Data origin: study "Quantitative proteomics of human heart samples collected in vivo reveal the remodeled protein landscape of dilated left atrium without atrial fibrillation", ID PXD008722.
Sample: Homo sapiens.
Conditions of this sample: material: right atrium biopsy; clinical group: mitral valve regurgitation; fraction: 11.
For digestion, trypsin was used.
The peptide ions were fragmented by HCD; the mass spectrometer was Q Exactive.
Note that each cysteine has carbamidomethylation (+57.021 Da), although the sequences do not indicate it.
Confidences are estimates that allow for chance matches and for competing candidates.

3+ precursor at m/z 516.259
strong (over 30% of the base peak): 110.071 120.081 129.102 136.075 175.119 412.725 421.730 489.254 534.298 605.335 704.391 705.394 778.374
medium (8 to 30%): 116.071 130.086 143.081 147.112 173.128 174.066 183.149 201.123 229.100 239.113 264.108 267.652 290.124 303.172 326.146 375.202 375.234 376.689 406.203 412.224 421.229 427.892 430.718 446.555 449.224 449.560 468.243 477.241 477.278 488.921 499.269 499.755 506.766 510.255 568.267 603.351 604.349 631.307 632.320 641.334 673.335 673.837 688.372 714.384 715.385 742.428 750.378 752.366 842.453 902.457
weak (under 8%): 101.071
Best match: QDKIYFM(ox)AGSSRK [fairly confident]
Formula: C67H107N19O21S; Explained intensity: 37%; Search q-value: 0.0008; Species: Homo sapiens
Fragment matches:
a1 101.071
immonium F 120.081
y1-H2O 129.102
y1-NH3 130.086
immonium Y 136.075
y1 147.112
y5^2 267.652
y6^2 303.172
y7^2 376.689
b4-NH3 468.243
y4 477.278
precursor-H2O^3 510.255
y5 534.298
y6 605.335
b5-NH3 631.307
y7-CH4SO 688.372
y7 752.366
b6-NH3 778.374